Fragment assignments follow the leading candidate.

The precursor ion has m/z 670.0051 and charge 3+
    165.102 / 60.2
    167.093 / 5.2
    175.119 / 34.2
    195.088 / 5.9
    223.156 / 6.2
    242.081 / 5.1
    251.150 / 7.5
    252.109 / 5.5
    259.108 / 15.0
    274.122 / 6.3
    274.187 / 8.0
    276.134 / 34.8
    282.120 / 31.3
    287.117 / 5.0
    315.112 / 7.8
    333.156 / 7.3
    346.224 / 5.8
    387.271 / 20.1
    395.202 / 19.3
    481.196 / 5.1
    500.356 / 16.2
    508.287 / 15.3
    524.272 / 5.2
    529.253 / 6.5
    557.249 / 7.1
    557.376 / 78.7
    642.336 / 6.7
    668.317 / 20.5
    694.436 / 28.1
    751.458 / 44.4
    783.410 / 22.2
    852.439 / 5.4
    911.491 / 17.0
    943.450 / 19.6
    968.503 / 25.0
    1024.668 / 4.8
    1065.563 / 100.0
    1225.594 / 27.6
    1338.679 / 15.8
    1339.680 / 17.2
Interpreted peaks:
| m/z | ion |
|---|---|
| 1065.56 | y10 |
| 557.38 | y5 |
| 751.46 | y7 |
| 276.13 | b2 |
| 175.12 | y1 |
| 282.12 | internal GSH |
| 694.44 | y6 |
| 1225.59 | y11 |
| 968.50 | y9 |
| 783.41 | b7 |
| 387.27 | y3 |
| 943.45 | b8 |
| 395.20 | internal GSHL |
| 1339.68 | y12 13C |
| 911.49 | y8 |
| 500.36 | y4 |
| 1338.68 | y12 |
| 259.11 | b2-NH3 |
| 274.19 | y2 |
| 315.11 | internal C(cam)PG |
| 251.15 | internal HL |
| 333.16 | b3 |
| 557.25 | b5 |
| 529.25 | a5 |
| 274.12 | internal LC(cam) |
| 223.16 | internal HL-CO |
| 195.09 | internal GH |
| 252.11 | internal GHG |
| 167.09 | internal GH-CO |
Putative peptide: FQGSHLLC(cam)PGC(cam)GHGIIVR (secure, 99%)
Precursor error: +0.2 ppm
Matched intensity: 82%
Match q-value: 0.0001
Observed mass: 2006.993 Da

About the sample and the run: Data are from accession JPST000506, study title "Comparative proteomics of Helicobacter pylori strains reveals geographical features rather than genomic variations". Conditions of this sample: organism: Helicobacter pylori. Peptides were produced with trypsin as the protease.